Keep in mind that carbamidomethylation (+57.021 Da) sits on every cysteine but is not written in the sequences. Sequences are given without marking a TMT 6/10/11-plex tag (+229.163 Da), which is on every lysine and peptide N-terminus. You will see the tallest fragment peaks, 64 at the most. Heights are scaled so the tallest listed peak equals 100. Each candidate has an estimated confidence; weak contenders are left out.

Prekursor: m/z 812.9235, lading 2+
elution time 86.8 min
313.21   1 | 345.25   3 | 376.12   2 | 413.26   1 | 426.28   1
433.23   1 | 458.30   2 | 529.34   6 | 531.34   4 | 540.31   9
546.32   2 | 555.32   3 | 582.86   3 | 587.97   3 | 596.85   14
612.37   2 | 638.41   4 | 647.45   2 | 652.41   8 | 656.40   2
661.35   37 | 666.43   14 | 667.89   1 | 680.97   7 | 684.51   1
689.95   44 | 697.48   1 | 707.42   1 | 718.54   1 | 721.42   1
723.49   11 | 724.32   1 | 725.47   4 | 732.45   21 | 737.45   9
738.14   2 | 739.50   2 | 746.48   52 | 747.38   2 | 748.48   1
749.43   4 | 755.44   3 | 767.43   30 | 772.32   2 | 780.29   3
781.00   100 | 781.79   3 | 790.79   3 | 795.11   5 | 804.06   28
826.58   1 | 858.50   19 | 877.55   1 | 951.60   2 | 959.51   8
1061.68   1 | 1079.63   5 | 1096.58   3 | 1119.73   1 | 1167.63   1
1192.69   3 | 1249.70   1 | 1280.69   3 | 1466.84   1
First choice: DLAHTPSQLEGLD, 99%
Elemental formula: C67[13C]4H114N17[15N]O25
Explained intensity: 58%
Backbone bonds with an ion: 11 of 12
Peptide ends: one end was not made by the enzyme
Order not fixed by the main ion series: P6-S7
Fragment assignments: 433.23: y4+, 546.32: y5+, 858.50: y8+, 959.51: y9+, 1096.58: y10+, 1280.69: y12+, 345.25: b1+, 458.30: b2+, 529.34: b3+, 666.43: b4+, 767.43: b5+, 951.60: b7+, 1079.63: b8+, 1192.69: b9+, 596.85: b9++, 661.35: b10++, 689.95: b11++, 746.48: b12++, 749.43: b5-H2O+, 652.41: b10-H2O++, 737.45: b12-H2O++, 638.41: a4+, 804.06: prec-H2O++

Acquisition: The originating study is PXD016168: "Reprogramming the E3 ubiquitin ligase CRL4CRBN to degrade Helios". Sample: Homo sapiens. For digestion, trypsin was used. Which instrument and fragmentation? Orbitrap Fusion Lumos and CID. The fragment scans are low resolution (about ±0.5 m/z).